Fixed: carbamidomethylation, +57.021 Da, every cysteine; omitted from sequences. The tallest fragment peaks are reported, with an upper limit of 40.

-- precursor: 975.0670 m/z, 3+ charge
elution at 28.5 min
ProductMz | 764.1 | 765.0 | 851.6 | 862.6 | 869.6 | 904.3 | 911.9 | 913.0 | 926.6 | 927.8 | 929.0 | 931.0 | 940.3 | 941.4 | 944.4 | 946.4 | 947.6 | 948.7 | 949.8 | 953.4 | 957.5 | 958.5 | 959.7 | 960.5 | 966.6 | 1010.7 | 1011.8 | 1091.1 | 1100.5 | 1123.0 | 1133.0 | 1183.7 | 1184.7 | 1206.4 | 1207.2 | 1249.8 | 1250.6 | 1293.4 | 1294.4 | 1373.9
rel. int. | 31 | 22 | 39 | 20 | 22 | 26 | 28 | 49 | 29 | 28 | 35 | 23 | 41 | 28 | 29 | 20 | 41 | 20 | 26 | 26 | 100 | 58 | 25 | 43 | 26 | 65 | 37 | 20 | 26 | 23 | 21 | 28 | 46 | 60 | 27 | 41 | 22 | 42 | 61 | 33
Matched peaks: 904.3 [y7], 1100.5 [y9], 851.6 [y14++], 957.5 [y16++], 1010.7 [b17++], 1206.4 [b20++], 1249.8 [b21++], 1293.4 [b22++], 862.6 [b22+++]
Sequences that fit:
#1 TTCYRPACVISTCPRPVCCASSCC	leaning, 65%
Neutral mass: 2922.179 Da

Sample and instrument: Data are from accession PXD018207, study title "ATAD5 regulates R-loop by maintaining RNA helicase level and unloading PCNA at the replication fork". The sample analysed here came from Homo sapiens. The sample: strain: HEK293T; material: nuclear extract; extract: Strep-Tactin pull-down. Protease: trypsin. Data were collected with CID fragmentation on Orbitrap Fusion Lumos. Low-resolution MS/MS; allow 0.5 m/z on fragment masses.